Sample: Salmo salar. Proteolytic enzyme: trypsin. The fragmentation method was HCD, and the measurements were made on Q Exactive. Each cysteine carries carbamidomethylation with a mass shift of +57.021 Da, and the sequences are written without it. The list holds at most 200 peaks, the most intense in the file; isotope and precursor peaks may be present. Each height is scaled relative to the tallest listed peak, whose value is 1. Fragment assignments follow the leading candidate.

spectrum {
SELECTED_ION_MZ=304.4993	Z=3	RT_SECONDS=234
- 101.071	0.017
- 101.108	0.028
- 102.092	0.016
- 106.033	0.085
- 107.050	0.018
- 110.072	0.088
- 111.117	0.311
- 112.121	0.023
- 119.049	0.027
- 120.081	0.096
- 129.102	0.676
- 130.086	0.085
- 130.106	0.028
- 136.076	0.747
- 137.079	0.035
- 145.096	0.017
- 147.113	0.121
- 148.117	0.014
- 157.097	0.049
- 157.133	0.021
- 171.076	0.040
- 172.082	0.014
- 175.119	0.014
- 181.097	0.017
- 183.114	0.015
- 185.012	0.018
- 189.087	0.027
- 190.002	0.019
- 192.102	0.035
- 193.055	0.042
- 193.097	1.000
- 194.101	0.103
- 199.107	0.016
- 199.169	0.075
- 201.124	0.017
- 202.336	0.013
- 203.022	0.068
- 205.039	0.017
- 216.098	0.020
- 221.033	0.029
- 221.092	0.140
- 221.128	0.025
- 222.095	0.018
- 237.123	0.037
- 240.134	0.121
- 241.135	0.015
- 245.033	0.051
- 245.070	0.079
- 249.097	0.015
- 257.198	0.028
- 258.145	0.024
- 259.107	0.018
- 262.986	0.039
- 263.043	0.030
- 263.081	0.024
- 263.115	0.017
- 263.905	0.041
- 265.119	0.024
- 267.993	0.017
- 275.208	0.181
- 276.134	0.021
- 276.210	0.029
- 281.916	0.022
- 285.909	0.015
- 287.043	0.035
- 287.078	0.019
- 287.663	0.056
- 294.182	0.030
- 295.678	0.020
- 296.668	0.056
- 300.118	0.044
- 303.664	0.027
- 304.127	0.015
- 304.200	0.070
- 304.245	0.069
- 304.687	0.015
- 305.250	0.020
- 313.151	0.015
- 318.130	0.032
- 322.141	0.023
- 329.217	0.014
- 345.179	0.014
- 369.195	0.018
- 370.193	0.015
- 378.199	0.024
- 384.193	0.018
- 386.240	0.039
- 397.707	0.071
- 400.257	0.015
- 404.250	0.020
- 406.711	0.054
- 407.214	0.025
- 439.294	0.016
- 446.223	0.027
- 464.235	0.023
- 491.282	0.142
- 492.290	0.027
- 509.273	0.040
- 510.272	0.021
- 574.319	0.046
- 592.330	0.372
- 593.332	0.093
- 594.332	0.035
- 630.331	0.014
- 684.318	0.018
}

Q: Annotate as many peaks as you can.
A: 147.11 (y1); 275.21 (y2); 404.25 (y3); 491.28 (y4); 592.33 (y5); 296.67 (y5++); 378.20 (y6++); 406.71 (y7++); 157.10 (b2); 130.09 (y1-NH3); 257.20 (y2-H2O); 386.24 (y3-H2O); 574.32 (y5-H2O); 287.66 (y5-H2O++); 369.20 (y6-H2O++); 397.71 (y7-H2O++); 129.10 (a2); 171.08 (internal TS-H2O); 189.09 (internal TS); 193.10 (internal GY-CO); 221.09 (internal GY); 237.12 (internal YT-CO); 240.13 (internal EK-H2O); 258.15 (internal EK); 265.12 (internal YT); 300.12 (internal TSE-H2O); 304.13 (internal GYT-H2O); 318.13 (internal TSE); 322.14 (internal GYT); 345.18 (internal SEK); 446.22 (internal TSEK); 101.11 (imm. K); 136.08 (imm. Y); 130.11 (a2 isotope); 137.08 (imm. Y isotope); 148.12 (y1 isotope); 172.08 (internal TS-H2O isotope); 194.10 (internal GY-CO isotope); 222.10 (internal GY isotope); 241.14 (internal EK-H2O isotope); 276.21 (y2 isotope); 407.21 (y7++ isotope); 492.29 (y4 isotope); 593.33 (y5 isotope); 594.33 (y5 2nd isotope)

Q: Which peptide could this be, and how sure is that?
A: VGYTSEKK
Assignment confidence: near certain, 99%

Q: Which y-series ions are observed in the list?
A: y1, y2, y3, y4, y5, y6 and y7.